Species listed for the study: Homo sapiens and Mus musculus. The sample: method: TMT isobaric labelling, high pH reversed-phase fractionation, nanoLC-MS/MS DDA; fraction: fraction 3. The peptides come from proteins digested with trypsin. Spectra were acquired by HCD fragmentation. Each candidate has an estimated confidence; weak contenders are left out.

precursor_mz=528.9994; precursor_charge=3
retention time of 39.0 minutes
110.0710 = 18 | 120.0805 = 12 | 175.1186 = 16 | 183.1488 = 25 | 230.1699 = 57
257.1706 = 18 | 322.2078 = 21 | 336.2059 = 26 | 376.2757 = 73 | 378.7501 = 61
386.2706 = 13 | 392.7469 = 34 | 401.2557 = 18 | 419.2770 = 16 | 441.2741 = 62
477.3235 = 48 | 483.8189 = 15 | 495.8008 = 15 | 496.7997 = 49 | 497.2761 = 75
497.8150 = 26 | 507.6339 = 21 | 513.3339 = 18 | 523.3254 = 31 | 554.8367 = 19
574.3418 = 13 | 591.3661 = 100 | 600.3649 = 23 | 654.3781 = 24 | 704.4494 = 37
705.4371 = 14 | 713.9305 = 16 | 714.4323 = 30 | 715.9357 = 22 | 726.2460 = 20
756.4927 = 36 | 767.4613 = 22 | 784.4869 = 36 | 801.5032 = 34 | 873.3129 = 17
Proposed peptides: {"(+229.16)-RPTSLPLNTK(+229.16)": 0.99}
Monoisotopic mass: 1583.9765 Da; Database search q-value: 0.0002; Observed mass: 1583.976 Da; Order not fixed by the main ion series: P2-S4
Identified fragments: y3 at 591.37, y1 at 376.28, b6 2+ at 441.27, whole tag at 230.17, y2 at 477.32, y4 at 704.45, a5 at 756.49, b5 at 784.49, b5 2+ at 392.75, y5 at 801.50, precursor-NH3 3+ at 523.33, b4 2+ at 336.21, b7 2+ at 497.82, b4-NH3 at 654.38, y9 2+ at 600.36, b5-NH3 at 767.46, b8 2+ at 554.84, y5 2+ at 401.26, b1 at 386.27, y3-NH3 at 574.34